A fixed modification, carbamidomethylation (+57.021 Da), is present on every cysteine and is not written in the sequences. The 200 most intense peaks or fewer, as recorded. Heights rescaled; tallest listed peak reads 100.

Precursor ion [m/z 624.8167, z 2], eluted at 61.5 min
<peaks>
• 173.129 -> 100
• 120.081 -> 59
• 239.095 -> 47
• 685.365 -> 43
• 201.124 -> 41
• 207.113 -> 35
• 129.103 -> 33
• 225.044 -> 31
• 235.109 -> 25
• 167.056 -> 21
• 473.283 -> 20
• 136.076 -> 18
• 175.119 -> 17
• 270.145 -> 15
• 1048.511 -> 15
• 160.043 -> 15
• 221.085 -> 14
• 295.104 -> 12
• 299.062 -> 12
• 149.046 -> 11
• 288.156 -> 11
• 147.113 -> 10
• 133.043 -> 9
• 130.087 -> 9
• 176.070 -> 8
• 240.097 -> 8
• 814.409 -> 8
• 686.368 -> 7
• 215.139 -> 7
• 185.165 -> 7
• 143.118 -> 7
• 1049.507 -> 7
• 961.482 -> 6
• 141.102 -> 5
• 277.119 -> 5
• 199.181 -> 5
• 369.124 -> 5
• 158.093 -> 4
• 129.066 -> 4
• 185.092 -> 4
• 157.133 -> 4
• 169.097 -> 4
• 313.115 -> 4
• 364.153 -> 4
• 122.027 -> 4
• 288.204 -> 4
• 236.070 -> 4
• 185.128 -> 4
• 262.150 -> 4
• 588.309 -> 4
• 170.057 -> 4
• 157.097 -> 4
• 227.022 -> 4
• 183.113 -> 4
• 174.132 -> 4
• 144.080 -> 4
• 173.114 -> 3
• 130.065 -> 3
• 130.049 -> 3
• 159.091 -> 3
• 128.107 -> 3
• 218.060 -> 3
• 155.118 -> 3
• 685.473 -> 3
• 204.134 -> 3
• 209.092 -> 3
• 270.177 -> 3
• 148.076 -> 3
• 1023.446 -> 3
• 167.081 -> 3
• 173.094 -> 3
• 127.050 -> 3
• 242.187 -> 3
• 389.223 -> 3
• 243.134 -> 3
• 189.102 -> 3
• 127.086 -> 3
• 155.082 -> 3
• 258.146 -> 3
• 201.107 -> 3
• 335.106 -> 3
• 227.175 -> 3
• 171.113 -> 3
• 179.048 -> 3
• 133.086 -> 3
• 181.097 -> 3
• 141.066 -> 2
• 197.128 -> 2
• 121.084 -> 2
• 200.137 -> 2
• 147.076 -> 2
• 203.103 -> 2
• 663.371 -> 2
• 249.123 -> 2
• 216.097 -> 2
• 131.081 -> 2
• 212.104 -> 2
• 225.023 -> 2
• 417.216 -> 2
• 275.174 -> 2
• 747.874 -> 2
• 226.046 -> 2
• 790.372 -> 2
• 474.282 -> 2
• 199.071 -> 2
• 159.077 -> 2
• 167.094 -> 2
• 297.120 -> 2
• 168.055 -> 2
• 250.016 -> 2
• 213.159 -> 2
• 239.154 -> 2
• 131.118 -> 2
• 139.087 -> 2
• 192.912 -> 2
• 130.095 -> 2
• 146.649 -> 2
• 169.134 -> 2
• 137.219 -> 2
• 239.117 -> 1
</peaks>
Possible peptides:
1) SLSFEPDGQIR, probability 99%
Molecular formula: C54H85N15O19 | Theoretical neutral mass: 1247.6146 Da | Mass error: +3.4 ppm | Cleavages seen: 8 of 10 | Precursor neutral mass: 1247.619 Da | Order not fixed by the main ion series: S1-L2, G8-Q9
Peak labels: 120.081 (immonium F), 121.084 (immonium F isotope), 158.093 (y1-NH3), 173.129 (a2), 174.132 (a2 isotope), 175.119 (y1), 183.113 (b2-H2O), 201.124 (b2), 270.145 (b3-H2O), 288.156 (b3), 288.204 (y2), 364.153 (internal-SFE), 417.216 (b4-H2O), 473.283 (y4), 474.282 (y4 isotope), 588.309 (y5), 685.365 (y6), 686.368 (y6 isotope), 814.409 (y7), 961.482 (y8), 1048.511 (y9), 1049.507 (y9 isotope)

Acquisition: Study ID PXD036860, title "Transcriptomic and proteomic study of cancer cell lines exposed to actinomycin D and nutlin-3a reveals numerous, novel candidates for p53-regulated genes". The sample was obtained from Homo sapiens. Cell lysates (NP-40 buffer) or concentrated serum-free medium; TCA/acetone precipitation, RapiGest, reduction/alkylation, Trypsin/LysC digestion, C18 StageTip cleanup; label-free nano-LC-MS/MS on Q Exactive. Sample conditions: strain: A549; time: 48 h; medium: DMEM + 10% FBS 24 h, then serum-free DMEM 24 h. The peptides result from digestion with trypsin. The mass spectrometer used was Q Exactive, with HCD as the fragmentation method.